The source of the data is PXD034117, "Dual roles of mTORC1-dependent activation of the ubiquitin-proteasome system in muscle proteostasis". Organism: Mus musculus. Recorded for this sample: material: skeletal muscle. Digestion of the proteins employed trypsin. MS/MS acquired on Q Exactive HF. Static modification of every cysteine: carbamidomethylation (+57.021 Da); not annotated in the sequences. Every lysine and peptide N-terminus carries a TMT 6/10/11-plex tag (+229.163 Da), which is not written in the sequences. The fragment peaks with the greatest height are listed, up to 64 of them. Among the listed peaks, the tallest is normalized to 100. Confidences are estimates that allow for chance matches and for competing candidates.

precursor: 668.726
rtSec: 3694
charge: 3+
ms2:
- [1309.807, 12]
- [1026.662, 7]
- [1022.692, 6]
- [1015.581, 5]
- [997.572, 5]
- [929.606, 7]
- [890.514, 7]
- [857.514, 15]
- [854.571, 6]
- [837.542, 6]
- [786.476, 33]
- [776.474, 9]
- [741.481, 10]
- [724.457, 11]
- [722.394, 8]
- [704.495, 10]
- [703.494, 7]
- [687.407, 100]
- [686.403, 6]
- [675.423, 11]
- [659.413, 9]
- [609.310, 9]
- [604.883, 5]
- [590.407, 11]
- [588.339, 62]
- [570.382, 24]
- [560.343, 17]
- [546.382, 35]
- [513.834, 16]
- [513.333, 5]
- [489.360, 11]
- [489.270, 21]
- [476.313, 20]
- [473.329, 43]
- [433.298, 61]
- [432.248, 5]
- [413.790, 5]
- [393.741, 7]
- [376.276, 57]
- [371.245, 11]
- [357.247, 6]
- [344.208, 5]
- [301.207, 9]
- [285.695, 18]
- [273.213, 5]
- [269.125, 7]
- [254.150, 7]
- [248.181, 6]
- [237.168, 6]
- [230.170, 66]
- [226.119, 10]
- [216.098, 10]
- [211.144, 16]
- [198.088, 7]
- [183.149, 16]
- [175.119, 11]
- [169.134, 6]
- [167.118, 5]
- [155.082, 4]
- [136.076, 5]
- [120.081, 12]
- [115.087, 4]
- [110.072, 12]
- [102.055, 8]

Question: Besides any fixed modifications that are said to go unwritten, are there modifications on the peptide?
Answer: No, there is none to report.

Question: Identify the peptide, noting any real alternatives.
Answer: AMGVVVATGVNTEIGK [near certain, 99%]

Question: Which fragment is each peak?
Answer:
376.276,y1
433.298,y2
546.382,y3
675.423,y4
776.474,y5
890.514,y6
301.207,b1
432.248,b2
489.270,b3
588.339,b4
687.407,b5
786.476,b6
857.514,b7
1015.581,b9
997.572,b9-H2O
273.213,a1
560.343,a4
659.413,a5
198.088,internal NT-H2O
216.098,internal NT
102.055,imm. E
230.170,tag ion